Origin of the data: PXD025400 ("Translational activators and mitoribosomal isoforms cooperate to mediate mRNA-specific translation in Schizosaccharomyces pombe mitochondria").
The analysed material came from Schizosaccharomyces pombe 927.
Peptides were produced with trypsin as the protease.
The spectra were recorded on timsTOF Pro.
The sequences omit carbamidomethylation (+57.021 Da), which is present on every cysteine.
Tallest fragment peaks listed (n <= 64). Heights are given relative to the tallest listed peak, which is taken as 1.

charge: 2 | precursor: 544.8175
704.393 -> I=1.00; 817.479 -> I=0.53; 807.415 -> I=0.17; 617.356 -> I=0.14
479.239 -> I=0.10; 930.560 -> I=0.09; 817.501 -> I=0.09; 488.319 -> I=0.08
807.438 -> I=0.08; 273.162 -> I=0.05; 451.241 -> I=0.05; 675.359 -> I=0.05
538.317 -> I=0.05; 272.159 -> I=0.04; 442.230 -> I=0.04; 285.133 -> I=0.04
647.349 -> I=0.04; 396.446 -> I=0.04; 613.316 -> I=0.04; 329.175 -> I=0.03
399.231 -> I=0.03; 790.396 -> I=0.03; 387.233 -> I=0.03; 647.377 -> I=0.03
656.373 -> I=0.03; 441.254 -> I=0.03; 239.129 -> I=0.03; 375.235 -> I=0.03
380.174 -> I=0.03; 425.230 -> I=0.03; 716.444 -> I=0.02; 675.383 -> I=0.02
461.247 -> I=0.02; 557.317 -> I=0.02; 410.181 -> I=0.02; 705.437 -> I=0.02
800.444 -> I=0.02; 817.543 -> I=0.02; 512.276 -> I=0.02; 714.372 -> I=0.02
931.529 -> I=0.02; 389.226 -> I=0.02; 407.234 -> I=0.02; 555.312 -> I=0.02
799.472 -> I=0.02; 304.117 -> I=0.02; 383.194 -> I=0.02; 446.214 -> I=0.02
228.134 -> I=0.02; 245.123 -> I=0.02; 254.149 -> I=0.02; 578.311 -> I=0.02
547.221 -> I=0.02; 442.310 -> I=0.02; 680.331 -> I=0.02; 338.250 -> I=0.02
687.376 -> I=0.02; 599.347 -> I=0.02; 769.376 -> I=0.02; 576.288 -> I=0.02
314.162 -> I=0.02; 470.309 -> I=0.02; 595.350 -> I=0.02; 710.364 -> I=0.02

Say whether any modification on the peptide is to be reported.
No, there is none to report.

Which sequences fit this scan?
SAIISELLSR
Estimated probability: 0.99

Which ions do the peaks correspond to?
y2-NH3 245.123
b3-H2O 254.149
b3 272.159
y3 375.235
y4-H2O 470.309
y4 488.319
y5-H2O 599.347
y5 617.356
y6 704.393
y7-H2O 799.472
y7-NH3 800.444
y7 817.479
y8 930.560

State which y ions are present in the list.
y3, y4, y5, y6, y7 and y8.

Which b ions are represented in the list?
b3.

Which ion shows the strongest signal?
Ion: y6. m/z: 704.393. Corresponds to the last 6 residues (SELLSR), charge 1+.

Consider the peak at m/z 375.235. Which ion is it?
m/z 375.235 is identified as y3, representing the last 3 residues (LSR), charge 1+.